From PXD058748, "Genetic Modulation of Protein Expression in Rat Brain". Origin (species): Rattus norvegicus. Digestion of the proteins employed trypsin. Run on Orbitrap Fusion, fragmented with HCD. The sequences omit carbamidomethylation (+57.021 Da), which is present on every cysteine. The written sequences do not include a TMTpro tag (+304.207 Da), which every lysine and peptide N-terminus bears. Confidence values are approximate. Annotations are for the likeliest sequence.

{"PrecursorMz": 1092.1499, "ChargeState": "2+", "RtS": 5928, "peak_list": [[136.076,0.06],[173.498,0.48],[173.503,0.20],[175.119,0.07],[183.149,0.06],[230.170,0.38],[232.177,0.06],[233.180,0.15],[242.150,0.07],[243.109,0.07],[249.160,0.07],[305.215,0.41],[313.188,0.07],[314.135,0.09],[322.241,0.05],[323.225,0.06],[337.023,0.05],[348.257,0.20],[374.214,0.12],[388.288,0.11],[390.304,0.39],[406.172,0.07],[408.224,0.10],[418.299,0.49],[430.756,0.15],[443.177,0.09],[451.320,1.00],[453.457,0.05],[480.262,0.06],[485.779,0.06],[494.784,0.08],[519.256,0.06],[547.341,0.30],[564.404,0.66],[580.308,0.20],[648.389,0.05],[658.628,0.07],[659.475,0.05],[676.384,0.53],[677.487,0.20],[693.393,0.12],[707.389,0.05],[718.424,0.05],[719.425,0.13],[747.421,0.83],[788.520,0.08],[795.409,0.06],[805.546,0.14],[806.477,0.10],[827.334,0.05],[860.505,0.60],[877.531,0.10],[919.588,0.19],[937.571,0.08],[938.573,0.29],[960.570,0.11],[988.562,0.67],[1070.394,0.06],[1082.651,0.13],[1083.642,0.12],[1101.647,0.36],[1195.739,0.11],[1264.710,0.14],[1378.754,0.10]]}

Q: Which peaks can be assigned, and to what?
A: 451.32 = y1 +K; 564.40 = y2 +I; 677.49 = y3 +I; 805.55 = y4 +Q; 919.59 = y5 +N; 1082.65 = y6 +Y; 1195.74 = y7 +L; 418.30 = b1 +I; 547.34 = b2 +E; 676.38 = b3 +E; 747.42 = b4 +A; 860.51 = b5 +L; 988.56 = b6 +Q; 1101.65 = b7 +L; 1264.71 = b8 +Y; 1378.75 = b9 +N; 659.48 = y3-H2O; 788.52 = y4-NH3; 390.30 = a1; 648.39 = a3; 719.43 = a4; 960.57 = a6; 1083.64 = precursor-NH3²⁺; 242.15 = LQ internal; 243.11 = NQ internal; 313.19 = ALQ internal; 406.17 = YNQ internal; 519.26 = QLYN internal; 136.08 = imm. Y; 305.22 = tag ion

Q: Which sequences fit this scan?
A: {"IEEALQLYNQIIK": "confident"}

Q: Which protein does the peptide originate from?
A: Signal recognition particle subunit SRP72 (rCG_57035, A6JCW4), residues 261 to 273 (not unique: other genes encoding it, 2).

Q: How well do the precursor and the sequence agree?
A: The m/z should be 1092.1502 in theory, so the error is -0.3 ppm.

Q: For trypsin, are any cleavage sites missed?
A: Zero.